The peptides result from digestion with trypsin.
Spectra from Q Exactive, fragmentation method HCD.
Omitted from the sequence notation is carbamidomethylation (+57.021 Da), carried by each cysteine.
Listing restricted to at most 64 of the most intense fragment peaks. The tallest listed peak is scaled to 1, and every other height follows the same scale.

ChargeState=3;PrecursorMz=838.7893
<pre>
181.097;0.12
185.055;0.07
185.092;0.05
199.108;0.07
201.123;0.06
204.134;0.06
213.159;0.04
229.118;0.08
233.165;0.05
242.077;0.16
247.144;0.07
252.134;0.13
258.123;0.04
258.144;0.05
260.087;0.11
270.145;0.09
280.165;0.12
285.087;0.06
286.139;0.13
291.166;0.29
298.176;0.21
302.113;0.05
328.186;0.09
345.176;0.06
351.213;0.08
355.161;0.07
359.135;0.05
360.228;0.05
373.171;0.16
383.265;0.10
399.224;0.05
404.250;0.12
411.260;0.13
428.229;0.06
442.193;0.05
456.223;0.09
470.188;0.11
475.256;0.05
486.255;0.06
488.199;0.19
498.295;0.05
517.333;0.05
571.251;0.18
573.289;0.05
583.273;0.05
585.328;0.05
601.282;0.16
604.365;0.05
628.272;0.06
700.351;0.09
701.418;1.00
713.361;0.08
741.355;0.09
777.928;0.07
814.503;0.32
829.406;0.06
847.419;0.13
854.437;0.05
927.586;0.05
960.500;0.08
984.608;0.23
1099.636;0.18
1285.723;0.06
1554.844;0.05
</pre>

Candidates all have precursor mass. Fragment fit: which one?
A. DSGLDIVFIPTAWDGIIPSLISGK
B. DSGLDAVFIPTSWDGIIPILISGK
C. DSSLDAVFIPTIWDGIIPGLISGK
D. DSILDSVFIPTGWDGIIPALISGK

Final answer: A, DSGLDIVFIPTAWDGIIPSLISGK. Matched b and y ions by option: 21 for A, 7 for B, 4 for C and 4 for D.

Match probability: 0.99
Peaks accounted for: 181.097 = int(PT-H2O) | 185.055 = b2-H2O+ | 185.092 = int(PS) | 199.108 = int(PT) | 201.123 = int(SL) | 204.134 = y2+ | 213.159 = int(IV) | 229.118 = int(LD) | 242.077 = b3-H2O+ | 247.144 = int(VF) | 252.134 = int(PTA-H2O) | 258.123 = int(AW) | 258.144 = int(SGL) | 260.087 = b3+ | 270.145 = int(PTA) | 280.165 = int(IPS-H2O) | 286.139 = int(GLD) | 291.166 = y3+ | 298.176 = int(IPS) | 302.113 = int(WD) | 328.186 = int(DIV) | 345.176 = a4+ | 351.213 = y7++ | 355.161 = b4-H2O+ | 359.135 = int(WDG) | 360.228 = int(IVF) | 373.171 = b4+ | 399.224 = int(GLDI) | 404.250 = y4+ | 411.260 = int(IIPS) | 456.223 = int(PTAW) | 470.188 = b5-H2O+ | 475.256 = int(DIVF) | 488.199 = b5+ | 498.295 = int(PSLIS) | 517.333 = y5+ | 571.251 = int(PTAWD) | 573.289 = a6+ | 583.273 = b6-H2O+ | 601.282 = b6+ | 604.365 = y6+ | 628.272 = int(PTAWDG) | 700.351 = b7+ | 701.418 = y7+ | 777.928 = y15++ | 814.503 = y8+ | 829.406 = b8-H2O+ | 847.419 = b8+ | 927.586 = y9+ | 960.500 = b9+ | 984.608 = y10+ | 1099.636 = y11+ | 1285.723 = y12+ | 1554.844 = y15+